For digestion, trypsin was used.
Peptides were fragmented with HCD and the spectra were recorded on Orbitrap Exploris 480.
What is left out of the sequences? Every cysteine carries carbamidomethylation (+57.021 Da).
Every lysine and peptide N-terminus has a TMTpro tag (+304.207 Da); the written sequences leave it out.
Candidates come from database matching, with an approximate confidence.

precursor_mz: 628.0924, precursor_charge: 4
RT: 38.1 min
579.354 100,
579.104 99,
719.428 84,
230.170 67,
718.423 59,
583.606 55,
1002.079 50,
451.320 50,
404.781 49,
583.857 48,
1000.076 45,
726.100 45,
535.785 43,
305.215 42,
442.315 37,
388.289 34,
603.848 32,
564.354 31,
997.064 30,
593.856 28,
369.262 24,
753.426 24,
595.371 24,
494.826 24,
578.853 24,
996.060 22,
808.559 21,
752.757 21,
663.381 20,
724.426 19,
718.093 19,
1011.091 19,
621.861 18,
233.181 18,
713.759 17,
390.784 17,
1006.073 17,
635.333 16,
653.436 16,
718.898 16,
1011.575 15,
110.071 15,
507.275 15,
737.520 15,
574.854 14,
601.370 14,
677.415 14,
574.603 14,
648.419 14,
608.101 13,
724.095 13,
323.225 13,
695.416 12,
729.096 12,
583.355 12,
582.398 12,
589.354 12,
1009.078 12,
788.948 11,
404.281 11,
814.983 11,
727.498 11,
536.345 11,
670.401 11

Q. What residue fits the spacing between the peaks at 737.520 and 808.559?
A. The observed gap, 71.039, agrees with the residue mass of alanine (A), 71.037.

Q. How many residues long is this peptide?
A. A total of 10 residues.

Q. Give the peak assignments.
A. y1 +K 451.32; y2^2 +K 442.32; y4^2 +ED 564.35; y5^2 +D 621.86; b1 +K 737.52; b1^2 369.26; b2 +A 808.56; b2^2 404.78; y6-H3PO4^2 663.38; b4-H3PO4^2 494.83; intact tag 305.22

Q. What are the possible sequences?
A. KAPT[+79.9663]T[+79.9663]DEDKK
How sure: near certain

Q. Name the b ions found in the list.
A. b1 and b2.